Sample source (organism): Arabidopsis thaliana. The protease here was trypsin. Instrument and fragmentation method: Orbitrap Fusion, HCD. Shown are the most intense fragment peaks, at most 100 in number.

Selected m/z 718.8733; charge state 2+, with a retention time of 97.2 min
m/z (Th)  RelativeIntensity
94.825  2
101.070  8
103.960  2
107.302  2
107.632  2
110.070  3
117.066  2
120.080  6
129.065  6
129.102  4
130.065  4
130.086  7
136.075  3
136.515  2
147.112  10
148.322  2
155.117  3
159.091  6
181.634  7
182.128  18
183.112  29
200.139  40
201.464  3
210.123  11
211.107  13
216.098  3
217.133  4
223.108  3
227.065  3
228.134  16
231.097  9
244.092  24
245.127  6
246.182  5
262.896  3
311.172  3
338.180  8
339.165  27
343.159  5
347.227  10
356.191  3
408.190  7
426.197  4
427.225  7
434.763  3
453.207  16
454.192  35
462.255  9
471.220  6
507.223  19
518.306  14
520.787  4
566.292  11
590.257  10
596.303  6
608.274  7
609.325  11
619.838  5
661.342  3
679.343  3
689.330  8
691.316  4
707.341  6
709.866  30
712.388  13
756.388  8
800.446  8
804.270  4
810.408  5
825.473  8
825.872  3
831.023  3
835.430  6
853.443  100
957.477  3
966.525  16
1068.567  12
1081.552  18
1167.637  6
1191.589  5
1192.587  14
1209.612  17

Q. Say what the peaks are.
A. 101.070 = a1+, 120.080 = Imm-F, 129.102 = y1-H2O+, 130.086 = y1-NH3+, 147.112 = y1+, 200.139 = a2+, 210.123 = b2-H2O+, 211.107 = b2-NH3+, 216.098 = int(QD-CO), 217.133 = int(PF-CO), 228.134 = b2+, 244.092 = int(QD), 245.127 = int(PF), 246.182 = y2+, 338.180 = b3-H2O+, 339.165 = b3-NH3+, 343.159 = int(VQD), 347.227 = y3+, 356.191 = b3+, 427.225 = y7++, 453.207 = b4-H2O+, 454.192 = b4-NH3+, 462.255 = y4+, 471.220 = b4+, 507.223 = int(PFFD), 566.292 = b5-H2O+, 596.303 = y10-H2O++, 608.274 = int(PFFDT), 609.325 = y5+, 707.341 = int(PFFDTV), 709.866 = precursor-H2O++, 756.388 = y6+, 810.408 = b7-H2O+, 835.430 = y7-H2O+, 853.443 = y7+, 957.477 = b8-H2O+, 966.525 = y8+, 1081.552 = y9+, 1192.587 = y10-NH3+, 1209.612 = y10+

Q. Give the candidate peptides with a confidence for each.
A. QVQDLPFFDTVK
How sure: 0.99

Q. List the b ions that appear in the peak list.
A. b2, b3 and b4.

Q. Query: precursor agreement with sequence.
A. The error is -1.9 ppm relative to the theoretical m/z of 718.8746.

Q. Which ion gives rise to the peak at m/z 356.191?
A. For m/z 356.191, the assignment is b3+: the first 3 residues (QVQ), charge 1+.